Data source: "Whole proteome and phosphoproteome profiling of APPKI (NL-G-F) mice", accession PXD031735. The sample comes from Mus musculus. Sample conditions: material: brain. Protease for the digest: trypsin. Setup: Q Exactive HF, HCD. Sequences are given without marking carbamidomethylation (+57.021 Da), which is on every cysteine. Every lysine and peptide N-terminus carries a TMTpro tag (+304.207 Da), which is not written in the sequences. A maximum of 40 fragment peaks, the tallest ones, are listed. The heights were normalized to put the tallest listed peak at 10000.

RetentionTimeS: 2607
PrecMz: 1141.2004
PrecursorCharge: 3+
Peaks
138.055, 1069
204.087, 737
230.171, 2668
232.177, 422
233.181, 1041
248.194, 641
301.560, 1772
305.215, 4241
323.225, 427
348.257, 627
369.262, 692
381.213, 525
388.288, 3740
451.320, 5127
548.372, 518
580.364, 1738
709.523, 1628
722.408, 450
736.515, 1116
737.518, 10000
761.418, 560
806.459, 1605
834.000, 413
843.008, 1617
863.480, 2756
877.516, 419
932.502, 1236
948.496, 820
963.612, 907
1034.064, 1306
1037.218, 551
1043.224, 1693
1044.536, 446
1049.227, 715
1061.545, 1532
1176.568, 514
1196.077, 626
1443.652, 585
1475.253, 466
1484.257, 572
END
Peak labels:
whole tag 305.22
b1^2 369.26
y1 451.32
y2 580.36
a1 709.52
b1 737.52
y4 806.46
b7-H2O^2 834.00
b7^2 843.01
y5 863.48
b8-H3PO4^2 877.52
y6-H3PO4 932.50
int(PESSKD) 948.50
b3 963.61
y7-H3PO4 1061.55
y8-H3PO4 1176.57
First choice: KPESSKDS(+79.97)S(+79.97)EDES(+79.97)GPEEK - 50% / KPESS(+79.97)KDSS(+79.97)EDES(+79.97)GPEEK - 20% / KPES(+79.97)SKDSS(+79.97)EDES(+79.97)GPEEK - 20%
The doubt is over which residue is modified.
Protein: ADP-ribose glycohydrolase MACROD2 (Macrod2, Q3UYG8)